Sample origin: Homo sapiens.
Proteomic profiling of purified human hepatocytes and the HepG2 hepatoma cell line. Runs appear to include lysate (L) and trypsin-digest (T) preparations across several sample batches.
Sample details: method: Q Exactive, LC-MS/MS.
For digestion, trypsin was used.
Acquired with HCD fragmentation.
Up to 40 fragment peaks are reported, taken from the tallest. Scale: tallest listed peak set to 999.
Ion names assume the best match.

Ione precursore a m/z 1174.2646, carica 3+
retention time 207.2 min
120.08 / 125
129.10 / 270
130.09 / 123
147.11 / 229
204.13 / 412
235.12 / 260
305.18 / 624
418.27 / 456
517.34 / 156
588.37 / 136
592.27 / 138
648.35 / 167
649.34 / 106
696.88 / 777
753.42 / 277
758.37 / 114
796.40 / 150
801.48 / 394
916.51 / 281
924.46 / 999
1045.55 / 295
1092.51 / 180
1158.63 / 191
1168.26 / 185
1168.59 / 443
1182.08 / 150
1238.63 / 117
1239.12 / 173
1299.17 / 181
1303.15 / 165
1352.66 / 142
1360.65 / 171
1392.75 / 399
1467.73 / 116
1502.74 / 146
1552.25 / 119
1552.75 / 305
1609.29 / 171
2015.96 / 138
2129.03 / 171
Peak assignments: 147.11 (y1 +K), 204.13 (y2 +G), 305.18 (y3 +T), 418.27 (y4 +L), 517.34 (y5 +V), 588.37 (y6 +A), 801.48 (y9 +GGV), 916.51 (y10 +N[Deamidated]), 1045.55 (y11 +E), 1158.63 (y12 +I), 648.35 (y13^2+ +H), 1392.75 (y14 +P), 696.88 (y14^2+), 753.42 (y15^2+ +L), 1299.17 (y25^2+), 649.34 (b5), 796.40 (b6 +F), 924.46 (b7 +Q), 1352.66 (b11), 758.37 (b12^2+ +Y), 2015.96 (b17), 2129.03 (b18 +L), 1182.08 (b20^2+ +PH), 1238.63 (b21^2+ +I), 1303.15 (b22^2+ +E), 1360.65 (b23^2+ +N[Deamidated]), 1502.74 (b27^2+), 1552.25 (b28^2+ +V), 129.10 (y1-H2O), 130.09 (y1-NH3), 1168.26 (parent-H2O^3+), 1168.59 (parent-NH3^3+), 235.12 (internal PH), 592.27 (internal PPSFY), 120.08 (immonium F), 1552.75 (b28^2+ isotope)
Suggested sequence: ERSIYFQPPSFYVSAQDLPHIEN[Deamidated]GGVAVLTGK (0.99)
Molecular formula: C161H242N40O49
Error: +1.3 ppm
Bonds covered: 18 of 31
Protein: Apoptosis-inducing factor 1, mitochondrial (AIFM1, O95831)
Protein positions: 200-231
Order not shown by the fragments: E1-Y5, P8-F11, V13-D17, G24-V26